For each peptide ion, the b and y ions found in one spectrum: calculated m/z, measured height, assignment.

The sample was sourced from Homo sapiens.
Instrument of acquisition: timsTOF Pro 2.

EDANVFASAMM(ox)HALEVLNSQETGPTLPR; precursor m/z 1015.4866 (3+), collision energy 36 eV
272.172|29.5 = y2
529.225|50.5 = b5
583.356|66.7 = y5
600.304|10.5 = y11^2
640.378|53.3 = y6
676.294|58.1 = b6
741.425|44.8 = y7
817.353|54.3 = b15^2
827.444|19.0 = y15^2
866.887|26.7 = b16^2
870.468|100.0 = y8
923.429|59.0 = b17^2
980.451|47.6 = b18^2
1085.559|28.6 = y10
1152.517|42.8 = b21^2
1199.601|20.0 = y11
1258.617|51.4 = y23^2
1330.602|23.8 = b25^2
1387.144|43.8 = b26^2
1435.670|24.8 = b27^2

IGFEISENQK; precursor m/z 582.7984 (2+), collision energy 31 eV
318.181|83.0 = b3
389.214|54.0 = y3
447.224|40.0 = b4
518.257|10.0 = y4
560.308|63.0 = b5
605.289|47.0 = y5
718.373|12.0 = y6
776.383|62.0 = b7
847.416|100.0 = y7
890.425|22.0 = b8
994.484|67.0 = y8
1018.484|43.0 = b9
1051.505|52.0 = y9

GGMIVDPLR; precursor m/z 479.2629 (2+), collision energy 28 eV
246.091|9.4 = b3
288.203|14.1 = y2
359.175|12.9 = b4
385.256|35.8 = y3
458.243|16.2 = b5
500.283|29.3 = y4
573.270|17.8 = b6
599.351|61.6 = y5
712.435|100.0 = y6
843.476|9.4 = y7
900.497|10.1 = y8

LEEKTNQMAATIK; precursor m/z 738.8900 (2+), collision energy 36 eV
260.197|100.0 = y2
500.271|52.3 = b4
503.319|44.3 = y5
601.319|94.3 = b5
634.359|37.5 = y6
762.418|53.4 = y7
876.461|58.0 = y8
974.461|87.5 = b8
977.508|60.2 = y9
1105.603|27.3 = y10
1116.535|71.6 = b10

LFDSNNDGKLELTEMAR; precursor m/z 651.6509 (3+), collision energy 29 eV
261.160|25.2 = b2
376.187|31.9 = b3
377.197|32.9 = y3
463.219|33.8 = b4
506.239|35.2 = y4
545.800|25.7 = y9^2
552.770|27.1 = b10^2
574.311|55.2 = y10^2
607.287|16.2 = y5
617.291|40.0 = b11^2
631.824|34.8 = y11^2
673.833|24.3 = b12^2
688.846|31.9 = y12^2
691.305|32.9 = b6
720.371|46.2 = y6
724.357|13.3 = b13^2
745.867|45.2 = y13^2
789.383|47.6 = y14^2
806.332|19.5 = b7
846.896|100.0 = y15^2
849.413|57.1 = y7
854.398|48.1 = b15^2
863.353|21.9 = b8
889.917|46.7 = b16^2
920.431|46.7 = y16^2
962.498|22.4 = y8
991.448|29.5 = b9
1104.532|15.2 = b10
1233.575|13.3 = b11
1262.641|12.9 = y11

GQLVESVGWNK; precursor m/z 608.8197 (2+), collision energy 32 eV
261.156|25.7 = y2
299.171|54.3 = b3
398.240|33.5 = b4
447.235|14.8 = y3
504.257|57.4 = y4
527.282|19.6 = b5
603.325|24.4 = y5
614.314|32.6 = b6
690.357|71.3 = y6
713.383|29.6 = b7
770.404|10.4 = b8
819.400|81.3 = y7
918.468|100.0 = y8
956.484|25.2 = b9
1031.552|85.2 = y9

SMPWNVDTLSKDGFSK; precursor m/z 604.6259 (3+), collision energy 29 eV
219.080|43.0 = b2
234.145|46.1 = y2
341.182|45.7 = y6^2
438.235|31.2 = y4
441.240|18.1 = y8^2
491.764|47.5 = y9^2
549.277|46.1 = y10^2
553.262|11.8 = y5
598.812|25.3 = y11^2
655.833|31.7 = y12^2
681.357|28.1 = y6
715.323|14.5 = b6
716.332|25.3 = b13^2
748.873|44.3 = y13^2
768.389|14.9 = y7
797.399|100.0 = y14^2
881.473|13.6 = y8
982.520|26.2 = y9
1097.547|21.7 = y10
1196.616|18.6 = y11
1310.659|22.6 = y12

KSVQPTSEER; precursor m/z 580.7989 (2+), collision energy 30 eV
304.162|70.7 = y2
443.261|68.5 = b4
621.284|31.5 = y5
718.337|90.2 = y6
846.395|59.8 = y7
857.436|83.7 = b8
945.464|69.6 = y8
986.479|55.4 = b9
1032.496|100.0 = y9

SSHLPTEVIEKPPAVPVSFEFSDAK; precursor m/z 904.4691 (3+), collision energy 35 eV
425.214|60.5 = b4
563.774|100.0 = y10^2
611.327|92.7 = b11^2
745.880|40.4 = y14^2
752.357|33.0 = b7
843.388|57.8 = y7
964.510|41.3 = b9
1126.542|26.6 = y10
1144.096|44.9 = y21^2
1221.647|45.9 = b11
1490.753|14.7 = y14

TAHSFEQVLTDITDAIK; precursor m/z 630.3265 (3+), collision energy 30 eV
310.151|43.3 = b3
331.234|64.9 = y3
401.180|38.8 = b7^2
450.714|72.4 = b8^2
495.279|62.7 = y9^2
507.256|41.8 = b9^2
547.309|44.0 = y5
557.780|41.0 = b10^2
608.843|68.7 = y11^2
660.393|14.9 = y6
673.294|35.1 = b6
775.420|47.8 = y7
779.873|32.8 = b14^2
801.353|100.0 = b7
876.467|95.5 = y8
900.421|58.2 = b8
989.551|33.6 = y9
1013.505|26.9 = b9
1088.620|21.6 = y10
1229.580|25.4 = b11